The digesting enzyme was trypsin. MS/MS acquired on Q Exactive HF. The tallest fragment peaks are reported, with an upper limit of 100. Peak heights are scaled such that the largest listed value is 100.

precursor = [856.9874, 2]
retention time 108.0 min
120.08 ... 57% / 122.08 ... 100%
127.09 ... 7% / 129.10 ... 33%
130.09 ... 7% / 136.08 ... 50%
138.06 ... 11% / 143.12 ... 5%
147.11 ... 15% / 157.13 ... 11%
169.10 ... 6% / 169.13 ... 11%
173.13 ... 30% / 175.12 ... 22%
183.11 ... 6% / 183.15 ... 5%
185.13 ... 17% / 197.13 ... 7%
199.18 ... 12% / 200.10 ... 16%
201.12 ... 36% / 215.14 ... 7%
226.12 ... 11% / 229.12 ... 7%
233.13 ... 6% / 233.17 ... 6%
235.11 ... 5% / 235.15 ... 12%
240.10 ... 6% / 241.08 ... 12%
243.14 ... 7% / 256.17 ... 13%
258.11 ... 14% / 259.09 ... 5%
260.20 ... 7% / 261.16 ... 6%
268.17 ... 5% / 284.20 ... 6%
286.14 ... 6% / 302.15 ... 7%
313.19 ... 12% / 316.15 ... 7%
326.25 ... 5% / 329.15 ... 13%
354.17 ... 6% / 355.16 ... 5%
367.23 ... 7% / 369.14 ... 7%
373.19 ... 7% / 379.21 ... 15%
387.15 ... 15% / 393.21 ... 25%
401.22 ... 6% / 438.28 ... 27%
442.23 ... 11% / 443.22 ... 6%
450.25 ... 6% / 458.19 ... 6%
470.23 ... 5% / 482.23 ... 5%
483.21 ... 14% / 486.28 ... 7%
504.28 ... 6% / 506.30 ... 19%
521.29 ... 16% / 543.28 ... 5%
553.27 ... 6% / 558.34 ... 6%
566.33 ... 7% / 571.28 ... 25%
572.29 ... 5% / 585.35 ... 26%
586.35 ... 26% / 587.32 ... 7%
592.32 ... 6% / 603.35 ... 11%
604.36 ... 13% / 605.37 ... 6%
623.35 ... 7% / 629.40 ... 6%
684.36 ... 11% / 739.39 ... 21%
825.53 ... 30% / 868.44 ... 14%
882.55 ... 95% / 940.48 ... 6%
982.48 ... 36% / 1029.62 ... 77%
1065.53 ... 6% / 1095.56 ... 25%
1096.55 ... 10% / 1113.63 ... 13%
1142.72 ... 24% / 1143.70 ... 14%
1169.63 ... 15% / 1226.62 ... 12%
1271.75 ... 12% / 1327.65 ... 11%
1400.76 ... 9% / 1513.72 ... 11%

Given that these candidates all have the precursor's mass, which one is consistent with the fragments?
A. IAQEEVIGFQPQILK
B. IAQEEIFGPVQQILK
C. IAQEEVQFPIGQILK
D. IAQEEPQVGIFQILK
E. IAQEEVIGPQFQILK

Choice B, IAQEEIFGPVQQILK. Matching the b and y ions to the spectrum gives 8 for A, 12 for B, 8 for C, 8 for D and 8 for E.

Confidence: near certain
Annotation: 882.55 -> y8, 1029.62 -> y9, 120.08 -> Imm-F, 129.10 -> y1-H2O, 825.53 -> y7, 571.28 -> b5, 1142.72 -> y10, 185.13 -> b2, 387.15 -> internal QEE, 147.11 -> y1, 329.15 -> internal AQE, 1271.75 -> y11, 313.19 -> b3, 684.36 -> b6, 442.23 -> b4, 157.13 -> a2, 130.09 -> y1-NH3, 260.20 -> y2, 302.15 -> internal FGP, 566.33 -> internal PVQQI, 369.14 -> internal QEE-H2O, 553.27 -> b5-H2O, 458.19 -> internal AQEE, 629.40 -> y5, 401.22 -> internal FGPV, 543.28 -> a5